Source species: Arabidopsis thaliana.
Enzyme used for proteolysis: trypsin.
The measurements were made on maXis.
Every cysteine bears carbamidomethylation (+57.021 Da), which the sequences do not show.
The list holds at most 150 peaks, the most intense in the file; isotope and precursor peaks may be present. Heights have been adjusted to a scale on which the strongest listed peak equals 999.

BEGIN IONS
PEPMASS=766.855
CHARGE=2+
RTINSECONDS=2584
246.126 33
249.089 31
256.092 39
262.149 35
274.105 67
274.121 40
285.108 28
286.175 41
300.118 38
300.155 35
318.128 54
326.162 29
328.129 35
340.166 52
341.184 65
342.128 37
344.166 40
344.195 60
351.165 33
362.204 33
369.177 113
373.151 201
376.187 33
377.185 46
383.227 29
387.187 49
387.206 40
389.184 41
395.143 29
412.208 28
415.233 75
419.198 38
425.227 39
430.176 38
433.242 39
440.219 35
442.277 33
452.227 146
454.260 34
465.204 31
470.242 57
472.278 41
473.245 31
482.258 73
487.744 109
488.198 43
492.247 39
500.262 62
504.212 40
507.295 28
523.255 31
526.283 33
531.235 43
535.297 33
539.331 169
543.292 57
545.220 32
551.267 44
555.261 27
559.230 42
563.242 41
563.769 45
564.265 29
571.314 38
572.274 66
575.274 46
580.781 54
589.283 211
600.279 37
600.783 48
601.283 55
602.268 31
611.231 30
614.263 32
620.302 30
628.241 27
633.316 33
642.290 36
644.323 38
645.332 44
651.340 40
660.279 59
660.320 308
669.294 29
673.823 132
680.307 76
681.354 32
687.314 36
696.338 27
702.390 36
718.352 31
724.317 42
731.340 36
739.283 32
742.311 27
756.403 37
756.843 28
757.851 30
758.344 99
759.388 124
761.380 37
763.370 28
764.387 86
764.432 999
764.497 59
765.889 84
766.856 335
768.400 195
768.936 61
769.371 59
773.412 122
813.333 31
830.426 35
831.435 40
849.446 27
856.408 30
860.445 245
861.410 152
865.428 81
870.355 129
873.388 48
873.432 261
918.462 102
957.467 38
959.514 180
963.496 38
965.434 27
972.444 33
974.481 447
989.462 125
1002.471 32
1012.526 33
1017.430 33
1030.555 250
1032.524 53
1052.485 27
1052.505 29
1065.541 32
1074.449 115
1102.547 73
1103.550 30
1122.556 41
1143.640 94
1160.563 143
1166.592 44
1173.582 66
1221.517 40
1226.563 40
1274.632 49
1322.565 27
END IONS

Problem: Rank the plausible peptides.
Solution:
1. ADWWTNVAHYNR (confidence 99%)

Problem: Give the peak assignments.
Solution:
373.151 b3
452.227 y3
487.744 y8^2
531.235 a4
559.230 b4
572.274 y9-NH3^2
580.781 y9^2
589.283 y4
614.263 b10-NH3^2
660.279 b5
660.320 y5
673.823 y10^2
731.340 y11^2
757.851 prec-H2O^2
758.344 prec-NH3^2
759.388 y6
766.856 prec^2
856.408 y7-NH3
873.388 b7
873.432 y7
974.481 y8
1160.563 y9
Another precursor seems to contribute: EGSLLAVSGNENVIK (2+), giving b3 274.105, b4 387.187, y7 773.412, y8 860.445, y9 959.514, y10 1030.555, y11 1143.640